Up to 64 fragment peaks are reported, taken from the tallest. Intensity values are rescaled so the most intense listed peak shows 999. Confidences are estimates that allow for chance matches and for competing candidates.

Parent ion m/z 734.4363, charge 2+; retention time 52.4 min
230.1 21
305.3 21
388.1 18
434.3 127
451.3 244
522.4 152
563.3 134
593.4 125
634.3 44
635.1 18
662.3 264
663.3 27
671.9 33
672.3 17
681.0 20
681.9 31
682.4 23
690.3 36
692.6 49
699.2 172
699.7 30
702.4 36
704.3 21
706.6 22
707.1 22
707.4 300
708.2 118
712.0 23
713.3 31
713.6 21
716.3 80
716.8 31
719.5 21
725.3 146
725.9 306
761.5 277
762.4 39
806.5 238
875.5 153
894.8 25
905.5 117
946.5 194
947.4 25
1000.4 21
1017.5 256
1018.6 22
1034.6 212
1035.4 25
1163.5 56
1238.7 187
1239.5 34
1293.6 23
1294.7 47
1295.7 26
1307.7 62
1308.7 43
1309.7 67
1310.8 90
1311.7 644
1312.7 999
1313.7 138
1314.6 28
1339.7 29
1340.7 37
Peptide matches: {"(+304.21)-EEVVNAAK(+304.21)": 0.99}
PTMs: a TMTpro tag on the N-terminus and a TMTpro tag on K8 | Elemental formula: C52[13C]14H112N12[15N]4O20 | Calculated mass: 1466.8590 Da | Precursor error: -0.6 ppm | Intensity explained: 50% | Backbone bonds with an ion: 7 of 7 | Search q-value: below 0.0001 | Source protein: beta-N-acetylhexosaminidase (KY5_2925c, A0A291Q8Z3) | Residues: 401-408 | Species: Streptomyces formicae
Fragment ions: prec-H2O++ = 725.9, y4 = 707.4, b4 = 761.5, b3 = 662.3, b7 = 1017.5, y1 = 451.3, y5 = 806.5, y7 = 1034.6, b6 = 946.5, b5 = 875.5, y2 = 522.4, b2 = 563.3, b1 = 434.3, y3 = 593.4, y4 isotope = 708.2, y6 = 905.5, a3 = 634.3, b4 isotope = 762.4, y4-NH3 = 690.3, b3 isotope = 663.3, b6 isotope = 947.4, y7 isotope = 1035.4, b7 isotope = 1018.6

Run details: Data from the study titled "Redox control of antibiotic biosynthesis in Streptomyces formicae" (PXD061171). Sample organism: Streptomyces formicae. Conditions of this sample: material: whole-cell biomass; medium: SFM agar; time: 5 days growth. Digestion of the proteins employed trypsin. Instrument = Orbitrap Eclipse; fragmentation = CID. Expect fragment mass errors of up to 0.5 m/z.